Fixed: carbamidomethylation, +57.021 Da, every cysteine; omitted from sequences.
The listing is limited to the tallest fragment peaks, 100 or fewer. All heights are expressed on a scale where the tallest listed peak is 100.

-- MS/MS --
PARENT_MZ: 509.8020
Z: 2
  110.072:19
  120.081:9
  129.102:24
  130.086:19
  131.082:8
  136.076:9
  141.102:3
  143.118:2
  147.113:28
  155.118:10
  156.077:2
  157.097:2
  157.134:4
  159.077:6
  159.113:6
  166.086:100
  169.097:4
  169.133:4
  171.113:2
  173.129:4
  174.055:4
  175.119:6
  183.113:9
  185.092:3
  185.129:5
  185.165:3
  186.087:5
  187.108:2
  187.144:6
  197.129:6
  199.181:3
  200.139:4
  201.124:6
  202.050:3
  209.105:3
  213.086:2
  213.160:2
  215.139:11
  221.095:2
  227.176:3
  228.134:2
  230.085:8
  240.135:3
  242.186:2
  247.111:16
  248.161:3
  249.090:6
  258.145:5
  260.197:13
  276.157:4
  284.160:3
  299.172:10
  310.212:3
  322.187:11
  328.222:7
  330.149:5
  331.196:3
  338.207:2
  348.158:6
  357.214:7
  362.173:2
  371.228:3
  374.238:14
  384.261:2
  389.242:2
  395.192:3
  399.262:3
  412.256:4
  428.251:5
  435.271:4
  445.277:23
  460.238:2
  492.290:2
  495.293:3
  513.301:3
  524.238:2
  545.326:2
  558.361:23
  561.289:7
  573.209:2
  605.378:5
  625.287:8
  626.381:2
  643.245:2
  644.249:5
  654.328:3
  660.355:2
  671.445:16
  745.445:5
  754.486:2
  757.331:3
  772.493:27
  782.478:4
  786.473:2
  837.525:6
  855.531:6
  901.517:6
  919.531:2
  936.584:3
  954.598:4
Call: VM[Oxidation]TLLANLK (very strong, 99%)
Modified residues: oxidation on M2
Elemental formula: C45H83N11O13S
Calculated mass: 1017.5893 Da
Share of listed intensity explained: 41%
Bond coverage: 8 of 8
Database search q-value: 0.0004
Neutral mass: 1017.589 Da
Residues whose order the peaks leave open: none
Explained peaks:
147.113,y1
260.197,y2
374.238,y3
445.277,y4
558.361,y5
671.445,y6
772.493,y7
919.531,y8
247.111,b2
348.158,b3
129.102,y1-H2O
130.086,y1-NH3
242.186,y2-H2O
357.214,y3-NH3
428.251,y4-NH3
754.486,y7-H2O
855.531,y8-CH4SO
901.517,y8-H2O
183.113,b2-CH4SO
284.160,b3-CH4SO
330.149,b3-H2O
299.172,int LAN
310.212,int TLL-H2O
328.222,int TLL
362.173,int M[Oxidation]TL
399.262,int TLLA
412.256,int LLAN

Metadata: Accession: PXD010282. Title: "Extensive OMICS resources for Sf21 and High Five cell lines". Species in the dataset: Spodoptera frugiperda and Trichoplusia ni. Sample conditions: strain: Sf21; material: cells; extract: tryptic peptides, high pH reversed-phase prefractionated; method: MaxQuant Andromeda peak list, HCD FTMS. Digestion protease: trypsin. Multiply charged fragments may be listed at their singly charged m/z, since the data were charge-deconvoluted.